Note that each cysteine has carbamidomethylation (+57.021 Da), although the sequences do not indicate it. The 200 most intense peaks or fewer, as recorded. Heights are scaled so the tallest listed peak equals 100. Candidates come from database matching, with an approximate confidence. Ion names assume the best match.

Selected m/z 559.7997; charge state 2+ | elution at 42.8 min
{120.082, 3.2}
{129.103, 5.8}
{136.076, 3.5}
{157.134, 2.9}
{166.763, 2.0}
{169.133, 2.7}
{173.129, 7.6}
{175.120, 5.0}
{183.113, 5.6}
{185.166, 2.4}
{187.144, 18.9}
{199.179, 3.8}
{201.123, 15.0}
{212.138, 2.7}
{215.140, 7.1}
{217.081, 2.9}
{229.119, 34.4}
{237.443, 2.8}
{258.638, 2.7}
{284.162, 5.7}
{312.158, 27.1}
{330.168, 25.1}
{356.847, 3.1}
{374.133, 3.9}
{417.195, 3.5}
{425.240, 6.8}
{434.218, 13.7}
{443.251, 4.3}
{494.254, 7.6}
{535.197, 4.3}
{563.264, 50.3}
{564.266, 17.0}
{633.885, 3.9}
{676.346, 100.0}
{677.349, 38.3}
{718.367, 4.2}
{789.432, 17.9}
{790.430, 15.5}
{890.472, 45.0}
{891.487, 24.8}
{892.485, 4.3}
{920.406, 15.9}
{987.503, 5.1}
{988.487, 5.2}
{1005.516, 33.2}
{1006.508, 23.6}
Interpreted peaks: 676.346 y5 | 563.264 y4 | 890.472 y7 | 677.349 y5 13C | 229.119 b2 | 1005.516 y8 | 312.158 b3-H2O | 330.168 b3 | 187.144 int. TI-CO | 789.432 y6 | 564.266 y4 13C | 790.430 y6 13C | 201.123 a2 | 434.218 y3 | 494.254 y8-H2O++ | 215.140 int. TI | 425.240 b4-H2O | 988.487 y8-NH3 | 987.503 y8-H2O | 175.120 y1 | 443.251 b4 | 417.195 y3-NH3 | 217.081 int. DT
Proposed sequence: IDTIIEQMR [very high, 99%]
Modified residues: none | Share of listed intensity explained: 78% | Protein match: Neuronal-specific septin-3 (SEPTIN3, Q9UH03) | Location: 44-52 | Protein's organism: Homo sapiens | Precursor neutral mass: 1117.585 Da

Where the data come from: The sample was taken from Homo sapiens. The technique used to fragment the peptides was HCD.